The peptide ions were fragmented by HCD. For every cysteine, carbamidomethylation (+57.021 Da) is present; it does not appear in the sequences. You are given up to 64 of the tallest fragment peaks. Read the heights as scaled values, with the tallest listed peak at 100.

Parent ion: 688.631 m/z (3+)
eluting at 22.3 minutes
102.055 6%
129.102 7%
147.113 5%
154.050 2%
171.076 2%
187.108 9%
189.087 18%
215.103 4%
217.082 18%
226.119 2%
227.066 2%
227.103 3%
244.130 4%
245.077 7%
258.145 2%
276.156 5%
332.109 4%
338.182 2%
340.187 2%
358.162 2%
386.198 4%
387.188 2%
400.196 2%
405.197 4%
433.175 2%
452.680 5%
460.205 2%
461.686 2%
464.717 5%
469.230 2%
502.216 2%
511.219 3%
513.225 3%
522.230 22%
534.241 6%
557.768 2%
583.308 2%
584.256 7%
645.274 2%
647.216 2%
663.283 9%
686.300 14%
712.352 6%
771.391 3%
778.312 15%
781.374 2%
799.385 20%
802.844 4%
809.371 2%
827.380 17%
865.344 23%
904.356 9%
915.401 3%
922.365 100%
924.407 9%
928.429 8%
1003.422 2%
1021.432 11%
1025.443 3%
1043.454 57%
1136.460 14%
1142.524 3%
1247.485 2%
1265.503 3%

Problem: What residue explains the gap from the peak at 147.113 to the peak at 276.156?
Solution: Peak-to-peak difference 129.043; matches glutamate (E), residue mass 129.043.

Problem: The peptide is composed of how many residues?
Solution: It has 18 residues.

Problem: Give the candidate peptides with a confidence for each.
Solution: SEDKPEIEDVGSDEEEEK, probability 99%

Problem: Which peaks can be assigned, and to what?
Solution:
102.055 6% imm. E
129.102 7% y1-H2O
147.113 5% y1
154.050 2% ?
171.076 2% ?
187.108 9% int DV-CO
189.087 18% a2
215.103 4% int DV
217.082 18% b2
226.119 2% ?
227.066 2% int ED-H2O
227.103 3% int PE
244.130 4% int DK
245.077 7% int ED
258.145 2% y2-H2O
276.156 5% y2
332.109 4% b3
338.182 2% ?
340.187 2% int PEI
358.162 2% int IED
386.198 4% ?
387.188 2% y3-H2O
400.196 2% b7²⁺
405.197 4% y3
433.175 2% y7²⁺
452.680 5% y8-H2O²⁺
460.205 2% b4
461.686 2% y8²⁺
464.717 5% b8²⁺
469.230 2% int PEIE
502.216 2% y9-H2O²⁺
511.219 3% y9²⁺
513.225 3% b9-H2O²⁺
522.230 22% b9²⁺
534.241 6% y4
557.768 2% ?
583.308 2% ?
584.256 7% int PEIED
645.274 2% y5-H2O
647.216 2% ?
663.283 9% y5
686.300 14% b6
712.352 6% ?
771.391 3% a7
778.312 15% y6
781.374 2% b7-H2O
799.385 20% b7
802.844 4% y14²⁺
809.371 2% ?
827.380 17% ?
865.344 23% y7
904.356 9% y8-H2O
915.401 3% y16-H2O²⁺
922.365 100% y8
924.407 9% y16²⁺
928.429 8% b8
1003.422 2% y9-H2O
1021.432 11% y9
1025.443 3% b9-H2O
1043.454 57% b9
1136.460 14% y10
1142.524 3% b10
1247.485 2% y11-H2O
1265.503 3% y11

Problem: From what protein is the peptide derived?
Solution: Heat shock protein HSP 90-alpha (HSP90AA1, P07900), residues 252 to 269.